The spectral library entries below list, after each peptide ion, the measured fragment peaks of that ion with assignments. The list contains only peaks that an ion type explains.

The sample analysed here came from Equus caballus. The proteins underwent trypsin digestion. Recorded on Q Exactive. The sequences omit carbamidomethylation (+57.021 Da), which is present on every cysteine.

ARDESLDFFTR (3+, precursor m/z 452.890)
```
102.055 8 imm(E)
112.087 2 imm(R-NH3)
120.081 100 imm(F)
158.093 7 y1-NH3
173.128 6 internal SL-CO
175.119 20 y1
201.123 7 internal SL
211.119 5 b2-NH3
228.146 2 b2
229.119 8 internal LD
235.108 16 internal DF-CO
259.140 7 y2-NH3
263.103 6 internal DF
276.167 17 y2
343.172 6 b3
423.235 31 y3
444.220 5 a4
472.215 12 b4
531.253 14 a5
541.238 14 b5-H2O
559.247 26 b5
570.304 26 y4
667.319 3 y5-H2O
685.330 18 y5
787.357 15 b7
```
How sure: 99%

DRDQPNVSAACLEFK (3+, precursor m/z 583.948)
```
120.081 29 imm(F)
129.102 51 y1-H2O
130.087 25 y1-NH3
131.082 11 internal SA-CO
133.043 23 imm(C(cam))
147.113 43 y1
159.076 12 internal SA
184.108 8 internal PN-CO
212.103 46 internal PN
232.075 10 internal AC
243.134 11 internal LE
255.109 10 b2-NH3
272.135 8 b2
294.181 29 y2
303.112 12 internal AAC
363.662 10 b6^2
387.163 30 b3
403.166 20 internal CLE
405.214 17 y3-H2O
413.197 16 b7^2
423.224 13 y3
487.226 18 a4
498.196 10 b4-NH3
515.221 100 b4
536.309 17 y4
696.341 22 y5
698.323 13 a6
726.317 68 b6
767.374 23 y6
797.389 20 a7
825.382 10 b7
838.412 25 y7
925.445 31 y8
```
How sure: 99%

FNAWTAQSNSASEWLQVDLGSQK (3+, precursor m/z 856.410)
```
101.071 12 imm(Q)
102.056 7 imm(E)
120.081 38 imm(F)
129.102 53 y1-H2O
147.113 14 y1
159.092 100 imm(W)
242.150 7 internal LQ
245.092 8 b2-NH3
258.145 9 y2-NH3
262.119 35 b2
333.156 25 b3
362.204 13 y3
419.225 24 y4
532.309 27 y5
647.336 25 y6
746.403 25 y7
874.461 25 y8
987.548 18 y9
1173.623 9 y10
```
How sure: 99%

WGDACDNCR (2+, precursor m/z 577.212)
```
112.087 3 imm(R-NH3)
133.043 8 imm(C(cam))
158.093 3 y1-NH3
159.092 100 imm(W)
175.119 13 y1
244.108 4 b2
318.122 5 y2-NH3
335.150 6 y2
347.102 1 internal DAC
359.135 5 b3
432.166 4 y3-NH3
449.193 29 y3
564.220 14 y4
707.221 2 y5-NH3
724.250 19 y5
778.263 3 y6-NH3
795.287 26 y6
910.314 16 y7
950.314 2 y8-NH3
967.336 39 y8
```
How sure: 99%

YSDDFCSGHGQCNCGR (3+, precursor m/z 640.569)
```
110.072 21 imm(H)
120.081 14 imm(F)
133.043 2 imm(C(cam))
136.076 100 imm(Y)
167.093 3 internal GH-CO
175.119 4 y1
195.088 4 internal GH
203.066 4 internal SD
223.108 19 a2
232.140 4 y2
318.094 8 internal SDD
392.171 4 y3
494.695 7 y8^2
506.217 3 y4
566.723 3 y10^2
646.736 6 y11^2
666.247 7 y5
794.301 4 y6
851.324 21 y7
878.810 6 y15^2
1045.404 8 y9
1132.436 5 y10
1292.468 4 y11
```
How sure: 99%